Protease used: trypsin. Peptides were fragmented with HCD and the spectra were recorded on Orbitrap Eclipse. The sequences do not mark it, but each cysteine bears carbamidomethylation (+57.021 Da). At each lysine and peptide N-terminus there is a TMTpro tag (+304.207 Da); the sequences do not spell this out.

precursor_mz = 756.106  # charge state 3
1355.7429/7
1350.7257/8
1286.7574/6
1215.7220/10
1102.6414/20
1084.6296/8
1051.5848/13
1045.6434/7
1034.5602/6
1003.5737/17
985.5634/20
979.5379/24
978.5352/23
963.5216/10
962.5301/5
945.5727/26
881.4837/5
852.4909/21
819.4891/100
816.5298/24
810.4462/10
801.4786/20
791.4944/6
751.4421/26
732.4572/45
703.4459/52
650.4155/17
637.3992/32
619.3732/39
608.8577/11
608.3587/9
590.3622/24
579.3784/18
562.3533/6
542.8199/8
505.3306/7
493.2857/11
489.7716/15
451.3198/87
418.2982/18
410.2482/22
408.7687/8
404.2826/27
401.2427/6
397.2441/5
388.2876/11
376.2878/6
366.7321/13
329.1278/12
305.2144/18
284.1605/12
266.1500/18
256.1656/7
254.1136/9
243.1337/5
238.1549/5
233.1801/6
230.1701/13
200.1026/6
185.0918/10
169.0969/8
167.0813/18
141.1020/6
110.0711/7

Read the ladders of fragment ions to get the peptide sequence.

A precursor at m/z 756.106 with charge 3+ means a neutral mass of 2265.296 Da.

y series | from C-terminus | start H2O + H+ (19.018):
y1 451.3198: +432.3020 = K(+304.21)
y2 637.3992: +186.0794 = W
y3 751.4421: +114.0429 = N
y4 852.4909: +101.0488 = T
y6 1051.5848: +199.0939 = possibly A + Q (order not shown)
From: last y ion; to: whole peptide (MH+); difference: 1214.72 = a gap of unknown composition

The b ions, taken from the N-terminus, build up from a proton (1.007):
b1 418.2982: +417.2909 = L/I with the terminal +304.21
b2 505.3306: +87.0324 = S
b3 619.3732: +114.0426 = N
b4 732.4572: +113.0840 = L/I
b5 819.4891: +87.0319 = S
b7 1003.5737: +184.0846 = possibly P + S (order not shown)
b8 1102.6414: +99.0677 = V
b9 1215.7220: +113.0806 = L/I
b10 1286.7574: +71.0354 = A

Given the precursor mass, the b ion at 1286.7574 and the y ion at 852.4909 break bonds that are 128.06 apart: Q

Result: LSNLS<gap 184.0846>VLAQTNWK, incomplete where a mass is shown. L = Leu or Ile.

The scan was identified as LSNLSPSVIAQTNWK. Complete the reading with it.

184.0846 = PS (calculated 184.085)
Peptide mass: 2265.298 Da (calculated).

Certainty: firm, 99%
Labelled peaks:
mz,ion
819.4891,b5
451.3198,y1
732.4572,b4
619.3732,b3
637.3992,y2
751.4421,y3
852.4909,y4
1102.6414,b8
985.5634,b7-H2O
801.4786,b5-H2O
305.2144,whole tag
266.1500,int PSV-H2O
418.2982,b1
167.0813,int SP-H2O
1003.5737,b7
1051.5848,y6
284.1605,int PSV
185.0918,int SP
1215.7220,b9
963.5216,y5-NH3
1084.6296,b8-H2O
505.3306,b2
1034.5602,y6-NH3
1286.7574,b10
200.1026,int AQ
791.4944,a5
397.2441,int PSVI
962.5301,y5-H2O
Likely interfering peptide: VWLIEVNGAPACAQK [z=3] - y2 579.3784, b2 590.3622, y3 650.4155, b3 703.4459, y4 810.4462, b4 816.5298, y5 881.4837, b5 945.5727, y6 978.5352